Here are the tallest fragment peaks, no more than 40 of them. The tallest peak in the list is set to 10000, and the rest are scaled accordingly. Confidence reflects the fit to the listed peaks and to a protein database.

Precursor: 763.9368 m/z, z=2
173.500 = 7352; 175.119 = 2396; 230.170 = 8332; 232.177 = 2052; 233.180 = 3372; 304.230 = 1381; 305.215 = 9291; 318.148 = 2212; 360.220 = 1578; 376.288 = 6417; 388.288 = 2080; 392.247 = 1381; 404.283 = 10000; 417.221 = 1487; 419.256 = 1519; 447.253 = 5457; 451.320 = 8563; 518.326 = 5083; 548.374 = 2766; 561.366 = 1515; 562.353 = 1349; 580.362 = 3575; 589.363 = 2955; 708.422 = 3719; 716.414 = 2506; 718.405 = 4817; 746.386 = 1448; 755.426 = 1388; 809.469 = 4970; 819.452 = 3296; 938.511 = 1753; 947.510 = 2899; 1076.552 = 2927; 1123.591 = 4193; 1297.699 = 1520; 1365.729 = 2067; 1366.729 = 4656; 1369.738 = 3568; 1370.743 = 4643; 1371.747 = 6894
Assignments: 451.320 is y1 +K[+304.2071] | 580.362 is y2 +E | 708.422 is y3 +Q | 809.469 is y4 +T | 938.511 is y5 +E | 1123.591 is y7 +NA | 404.283 is b1 +[+304.2071]-V | 518.326 is b2 +N | 589.363 is b3 +A | 718.405 is b4 +E | 819.452 is b5 +T | 947.510 is b6 +Q | 1076.552 is b7 +E | 562.353 is y2-H2O | 376.288 is a1 | 561.366 is a3 | 755.426 is prec-NH3(2+) | 305.215 is tag ion
Sequence: [+304.2071]-VNAETQEK[+304.2071] (confidence 99%)
Modifications: a TMTpro tag on the N-terminus and a TMTpro tag on K8 | Formula: C53[13C]14H113N13[15N]4O22 | Monoisotopic mass: 1525.8597 Da | Precursor error: -0.4 ppm | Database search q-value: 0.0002

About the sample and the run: The sample under study is from Rattus norvegicus. The sample: material: whole brain. Peptides were generated by digestion with trypsin. Instrument: Orbitrap Fusion, HCD.